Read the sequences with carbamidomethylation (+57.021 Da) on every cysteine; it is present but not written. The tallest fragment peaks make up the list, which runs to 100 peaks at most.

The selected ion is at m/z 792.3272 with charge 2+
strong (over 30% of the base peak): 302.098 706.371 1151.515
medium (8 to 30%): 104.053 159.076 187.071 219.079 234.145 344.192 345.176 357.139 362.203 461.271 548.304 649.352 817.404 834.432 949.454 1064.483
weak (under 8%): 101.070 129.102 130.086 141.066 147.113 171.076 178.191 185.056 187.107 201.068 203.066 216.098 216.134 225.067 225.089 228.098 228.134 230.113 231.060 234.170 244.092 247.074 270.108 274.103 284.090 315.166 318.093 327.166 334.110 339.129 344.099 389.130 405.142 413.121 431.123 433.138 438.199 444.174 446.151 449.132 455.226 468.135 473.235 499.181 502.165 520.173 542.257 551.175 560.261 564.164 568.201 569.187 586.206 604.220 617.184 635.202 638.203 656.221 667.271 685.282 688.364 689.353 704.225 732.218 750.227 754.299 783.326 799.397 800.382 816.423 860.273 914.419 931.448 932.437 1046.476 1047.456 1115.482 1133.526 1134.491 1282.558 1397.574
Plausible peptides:
#1 ADDMSDDQGTSVQSK	99%
Modifications: none; Molecular formula: C60H98N18O30S; Calculated mass: 1582.6417 Da; Intensity explained: 82%
Peak labels: 147.113 -> y1 +K, 234.145 -> y2 +S, 362.203 -> y3 +Q, 461.271 -> y4 +V, 548.304 -> y5 +S, 649.352 -> y6 +T, 706.371 -> y7 +G, 834.432 -> y8 +Q, 949.454 -> y9 +D, 1064.483 -> y10 +D, 1151.515 -> y11 +S, 1282.558 -> y12 +M, 1397.574 -> y13 +D, 187.071 -> b2 +AD, 302.098 -> b3 +D, 433.138 -> b4 +M, 520.173 -> b5 +S, 635.202 -> b6 +D, 750.227 -> b7 +D, 129.102 -> y1-H2O, 130.086 -> y1-NH3, 216.134 -> y2-H2O, 344.192 -> y3-H2O, 345.176 -> y3-NH3, 688.364 -> y7-H2O, 816.423 -> y8-H2O, 817.404 -> y8-NH3, 931.448 -> y9-H2O, 932.437 -> y9-NH3, 1046.476 -> y10-H2O, 1047.456 -> y10-NH3, 1134.491 -> y11-NH3, 284.090 -> b3-H2O, 617.184 -> b6-H2O, 732.218 -> b7-H2O, 860.273 -> b8-H2O, 159.076 -> a2, 274.103 -> a3, 405.142 -> a4, 783.326 -> prec-H2O(2+), 185.056 -> int. SD-H2O, 187.107 -> int. SV, 201.068 -> int. MS-H2O, 203.066 -> int. SD, 216.098 -> int. QS, 219.079 -> int. MS, 228.134 -> int. VQ, 231.060 -> int. DD, 244.092 -> int. DQ, 247.074 -> int. DM, 315.166 -> int. SVQ, 318.093 -> int. SDD, 446.151 -> int. SDDQ, 449.132 -> int. DDMS, 101.070 -> imm. Q, 104.053 -> imm. M

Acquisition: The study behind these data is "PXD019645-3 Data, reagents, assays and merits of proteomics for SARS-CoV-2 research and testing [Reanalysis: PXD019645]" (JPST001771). The sample: material: cells. Proteolytic enzyme: trypsin. Mass spectrometer: Orbitrap Fusion Lumos.